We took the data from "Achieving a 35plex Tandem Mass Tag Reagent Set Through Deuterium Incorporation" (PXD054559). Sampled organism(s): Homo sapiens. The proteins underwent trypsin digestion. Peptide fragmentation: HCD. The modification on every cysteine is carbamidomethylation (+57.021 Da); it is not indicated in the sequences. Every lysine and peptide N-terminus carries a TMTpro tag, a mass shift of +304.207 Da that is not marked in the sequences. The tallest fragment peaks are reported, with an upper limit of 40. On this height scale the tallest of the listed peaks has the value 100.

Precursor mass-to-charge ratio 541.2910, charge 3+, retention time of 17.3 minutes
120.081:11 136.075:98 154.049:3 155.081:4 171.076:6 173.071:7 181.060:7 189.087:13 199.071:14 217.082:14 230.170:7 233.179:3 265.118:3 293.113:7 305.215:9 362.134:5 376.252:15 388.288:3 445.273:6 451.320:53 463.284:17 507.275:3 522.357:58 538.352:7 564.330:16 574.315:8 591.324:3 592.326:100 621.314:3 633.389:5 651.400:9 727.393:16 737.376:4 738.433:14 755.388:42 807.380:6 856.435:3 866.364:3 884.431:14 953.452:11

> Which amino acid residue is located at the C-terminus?
Lysine [K].

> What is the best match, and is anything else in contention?
#1 ASEYESEAK	very high, 99%

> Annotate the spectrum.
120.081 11 unassigned
136.075 98 immonium Y
154.049 3 unassigned
155.081 4 unassigned
171.076 6 unassigned
173.071 7 unassigned
181.060 7 unassigned
189.087 13 int(SE-CO)
199.071 14 int(SE-H2O)
217.082 14 int(SE)
230.170 7 unassigned
233.179 3 unassigned
265.118 3 int(EY-CO)
293.113 7 int(EY)
305.215 9 tag ion
362.134 5 unassigned
376.252 15 b1+
388.288 3 unassigned
445.273 6 b2-H2O+
451.320 53 y1+
463.284 17 b2+
507.275 3 unassigned
522.357 58 y2+
538.352 7 unassigned
564.330 16 a3+
574.315 8 b3-H2O+
591.324 3 unassigned
592.326 100 b3+
621.314 3 unassigned
633.389 5 y3-H2O+
651.400 9 y3+
727.393 16 a4+
737.376 4 b4-H2O+
738.433 14 y4+
755.388 42 b4+
807.380 6 unassigned
856.435 3 a5+
866.364 3 unassigned
884.431 14 b5+
953.452 11 b6-H2O+

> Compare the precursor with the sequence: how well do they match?
The error is +1.2 ppm, given a calculated m/z of 541.2903.